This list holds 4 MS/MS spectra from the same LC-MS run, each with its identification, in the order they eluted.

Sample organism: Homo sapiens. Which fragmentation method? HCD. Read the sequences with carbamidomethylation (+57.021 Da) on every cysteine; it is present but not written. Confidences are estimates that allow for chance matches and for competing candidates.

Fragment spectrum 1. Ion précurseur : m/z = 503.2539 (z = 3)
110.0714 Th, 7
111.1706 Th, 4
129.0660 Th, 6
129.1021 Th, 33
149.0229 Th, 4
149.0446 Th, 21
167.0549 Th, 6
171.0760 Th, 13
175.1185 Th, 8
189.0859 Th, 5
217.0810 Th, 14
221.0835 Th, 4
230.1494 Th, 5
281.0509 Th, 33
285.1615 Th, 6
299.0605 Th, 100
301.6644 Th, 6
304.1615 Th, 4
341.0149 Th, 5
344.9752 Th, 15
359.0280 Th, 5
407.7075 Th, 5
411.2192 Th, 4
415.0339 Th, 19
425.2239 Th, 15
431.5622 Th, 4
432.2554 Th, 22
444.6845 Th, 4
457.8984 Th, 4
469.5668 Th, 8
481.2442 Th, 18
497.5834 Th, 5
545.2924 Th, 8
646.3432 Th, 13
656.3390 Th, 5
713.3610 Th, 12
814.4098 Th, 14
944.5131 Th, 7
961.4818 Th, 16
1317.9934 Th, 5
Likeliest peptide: TDTTKFTGSHKER
Confidence: 0.99
Mods: none
Chemical formula: C63H102N20O23
Bond coverage: 10 of 12
Species: Homo sapiens
Fragment matches: 432.2554 is y3+; 481.2442 is y8++; 961.4818 is y8+; 217.0810 is b2+; 814.4098 is y7+; 646.3432 is y11++; 713.3610 is y6+; 175.1185 is y1+; 545.2924 is y9++; 110.0714 is immonium H; 285.1615 is y4++; 656.3390 is y5+; 407.7075 is y7++; 497.5834 is parent-NH3+++; 189.0859 is a2+; 304.1615 is y2+

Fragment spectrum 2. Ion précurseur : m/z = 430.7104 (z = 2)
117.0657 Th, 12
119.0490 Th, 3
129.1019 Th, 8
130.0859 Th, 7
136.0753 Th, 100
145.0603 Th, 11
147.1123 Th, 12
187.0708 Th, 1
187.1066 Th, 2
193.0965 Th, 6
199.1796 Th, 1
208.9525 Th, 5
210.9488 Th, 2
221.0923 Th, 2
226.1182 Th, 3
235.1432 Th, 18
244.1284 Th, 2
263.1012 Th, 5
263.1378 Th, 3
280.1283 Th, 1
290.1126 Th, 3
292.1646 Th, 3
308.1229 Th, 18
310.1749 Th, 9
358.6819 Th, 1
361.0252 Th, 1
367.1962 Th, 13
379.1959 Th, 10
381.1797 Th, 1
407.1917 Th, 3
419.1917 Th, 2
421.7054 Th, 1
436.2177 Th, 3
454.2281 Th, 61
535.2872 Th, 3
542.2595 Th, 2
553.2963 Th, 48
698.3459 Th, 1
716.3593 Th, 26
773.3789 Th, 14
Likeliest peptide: SGYVSGYK
Confidence: 0.99
Mods: none
Chemical formula: C39H57N9O13
Bond coverage: 7 of 7
Species: Homo sapiens
Fragment matches: 136.0753 is immonium Y; 454.2281 is y4+; 553.2963 is y5+; 716.3593 is y6+; 235.1432 is int YV-CO; 308.1229 is b3+; 773.3789 is y7+; 367.1962 is y3+; 117.0657 is a2+; 147.1123 is y1+; 145.0603 is b2+; 379.1959 is a4+; 310.1749 is y2+; 129.1019 is y1-H2O+; 130.0859 is y1-NH3+; 193.0965 is int GY-CO; 535.2872 is y5-H2O+; 263.1378 is int YV; 290.1126 is b3-H2O+; 226.1182 is int VSG-H2O; 407.1917 is b4+; 436.2177 is y4-H2O+; 292.1646 is y2-H2O+; 221.0923 is int GY; 244.1284 is int VSG; 187.1066 is int VS; 358.6819 is y6++; 280.1283 is a3+; 421.7054 is parent-H2O++; 698.3459 is y6-H2O+

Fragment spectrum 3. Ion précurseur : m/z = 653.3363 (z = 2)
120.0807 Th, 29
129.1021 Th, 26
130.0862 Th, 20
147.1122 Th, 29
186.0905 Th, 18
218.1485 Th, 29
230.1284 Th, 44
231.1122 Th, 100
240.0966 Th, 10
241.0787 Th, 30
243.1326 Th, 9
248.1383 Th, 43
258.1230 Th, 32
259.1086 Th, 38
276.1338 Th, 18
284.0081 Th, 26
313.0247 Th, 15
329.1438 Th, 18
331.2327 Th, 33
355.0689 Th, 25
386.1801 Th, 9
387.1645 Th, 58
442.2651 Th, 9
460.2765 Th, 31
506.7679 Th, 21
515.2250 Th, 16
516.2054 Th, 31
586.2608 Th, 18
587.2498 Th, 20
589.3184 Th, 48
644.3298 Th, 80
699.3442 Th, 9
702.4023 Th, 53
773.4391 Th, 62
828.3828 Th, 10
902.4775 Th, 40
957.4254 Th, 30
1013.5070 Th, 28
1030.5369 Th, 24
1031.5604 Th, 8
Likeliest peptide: QFQEALEELAK
Confidence: 0.99
Mods: none
Chemical formula: C58H92N14O20
Bond coverage: 9 of 10
Species: Homo sapiens
Fragment matches: 644.3298 is parent-H2O++; 773.4391 is y7+; 387.1645 is b3-NH3+; 702.4023 is y6+; 589.3184 is y5+; 248.1383 is a2+; 902.4775 is y8+; 259.1086 is b2-NH3+; 331.2327 is y3+; 258.1230 is b2-H2O+; 516.2054 is b4-NH3+; 460.2765 is y4+; 957.4254 is b8-H2O+; 218.1485 is y2+; 147.1122 is y1+; 120.0807 is immonium F; 1013.5070 is y9-NH3+; 129.1021 is y1-H2O+; 1030.5369 is y9+; 506.7679 is y9-H2O++; 587.2498 is b5-NH3+; 130.0862 is y1-NH3+; 276.1338 is b2+; 329.1438 is int QEA; 586.2608 is b5-H2O+; 515.2250 is b4-H2O+; 828.3828 is b7-H2O+; 699.3442 is b6-H2O+; 243.1326 is int LE; 442.2651 is y4-H2O+; 386.1801 is b3-H2O+

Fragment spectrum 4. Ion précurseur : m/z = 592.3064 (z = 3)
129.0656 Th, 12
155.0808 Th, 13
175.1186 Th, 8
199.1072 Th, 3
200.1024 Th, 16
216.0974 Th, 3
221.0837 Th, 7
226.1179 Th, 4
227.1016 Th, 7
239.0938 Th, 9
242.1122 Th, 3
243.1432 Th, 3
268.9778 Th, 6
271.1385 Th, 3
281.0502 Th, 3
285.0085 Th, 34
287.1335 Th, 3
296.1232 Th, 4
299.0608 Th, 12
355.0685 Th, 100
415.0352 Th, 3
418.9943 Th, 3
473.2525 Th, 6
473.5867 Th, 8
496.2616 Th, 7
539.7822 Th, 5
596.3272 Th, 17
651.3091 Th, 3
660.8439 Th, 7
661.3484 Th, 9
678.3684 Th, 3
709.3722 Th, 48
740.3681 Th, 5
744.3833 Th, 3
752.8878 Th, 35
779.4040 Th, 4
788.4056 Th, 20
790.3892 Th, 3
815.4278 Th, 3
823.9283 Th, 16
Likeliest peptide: GAAASPELSALEEAFRR
Confidence: 0.99
Mods: none
Chemical formula: C76H123N23O26
Bond coverage: 10 of 16
Species: Homo sapiens
Fragment matches: 709.3722 is y12++; 752.8878 is y13++; 788.4056 is y14++; 596.3272 is y10++; 200.1024 is b3+; 823.9283 is y15++; 129.0656 is b2+; 661.3484 is y5-NH3+; 175.1186 is y1+; 660.8439 is y11++; 227.1016 is int PE; 496.2616 is y8++; 539.7822 is y9++; 779.4040 is y14-H2O++; 790.3892 is y6-NH3+; 243.1432 is a4+; 271.1385 is b4+; 744.3833 is y13-NH3++; 678.3684 is y5+; 199.1072 is int PE-CO